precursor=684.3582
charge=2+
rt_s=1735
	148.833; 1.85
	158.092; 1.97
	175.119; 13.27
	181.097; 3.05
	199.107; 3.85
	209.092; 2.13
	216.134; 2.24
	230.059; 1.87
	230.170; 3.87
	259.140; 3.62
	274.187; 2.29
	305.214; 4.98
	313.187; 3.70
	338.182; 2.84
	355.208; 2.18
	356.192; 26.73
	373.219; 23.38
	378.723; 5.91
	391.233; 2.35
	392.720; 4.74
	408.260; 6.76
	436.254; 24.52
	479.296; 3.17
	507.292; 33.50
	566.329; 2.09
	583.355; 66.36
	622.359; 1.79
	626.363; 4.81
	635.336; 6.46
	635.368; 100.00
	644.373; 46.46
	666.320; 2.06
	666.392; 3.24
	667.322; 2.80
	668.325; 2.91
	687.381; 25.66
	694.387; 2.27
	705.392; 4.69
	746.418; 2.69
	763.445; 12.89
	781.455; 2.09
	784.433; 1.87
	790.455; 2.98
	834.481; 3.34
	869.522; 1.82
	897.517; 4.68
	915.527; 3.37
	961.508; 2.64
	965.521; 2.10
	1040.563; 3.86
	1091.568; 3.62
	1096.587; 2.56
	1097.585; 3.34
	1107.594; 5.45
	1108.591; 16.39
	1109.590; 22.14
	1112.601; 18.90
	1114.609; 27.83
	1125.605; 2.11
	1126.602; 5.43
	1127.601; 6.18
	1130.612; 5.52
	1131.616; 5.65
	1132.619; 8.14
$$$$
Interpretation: (tmtpro)-MAPT(ph)PIPTR (firm, 99%)
Modifications: a TMTpro tag on the N-terminus and phosphorylation on T4; Monoisotopic mass: 1366.7005 Da; Share of listed intensity explained: 59%; Backbone bonds with an ion: 5 of 8; Source protein: Drebrin (DBN1, Q16643); Residues: 328-336
Peak assignments:
y1-17 158.092
y1 175.119
PT-18 internal 181.097
PT internal 199.107
y2-17 259.140
whole tag 305.214
y3-18 355.208
y3-17 356.192
y3 373.219
a1 408.260
b1 436.254
a2 479.296
b2 507.292
y5-17 566.329
y5 583.355
prec-98^2+ 635.368
y6-98 666.392
b4-98 687.381
y7-98 763.445
b5-98 784.433
y8-98 834.481
b6-98 897.517

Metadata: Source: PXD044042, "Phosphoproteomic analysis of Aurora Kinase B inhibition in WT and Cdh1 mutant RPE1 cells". Taxon: Homo sapiens. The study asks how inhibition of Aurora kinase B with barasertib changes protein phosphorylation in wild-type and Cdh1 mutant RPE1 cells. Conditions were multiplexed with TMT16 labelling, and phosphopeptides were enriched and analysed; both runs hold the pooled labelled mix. The sample: strain: RPE1; material: cells; tmt mix: wild type and Cdh1 mutant, barasertib and untreated. Digested with trypsin. MS instrument: Orbitrap Eclipse | fragmentation: HCD.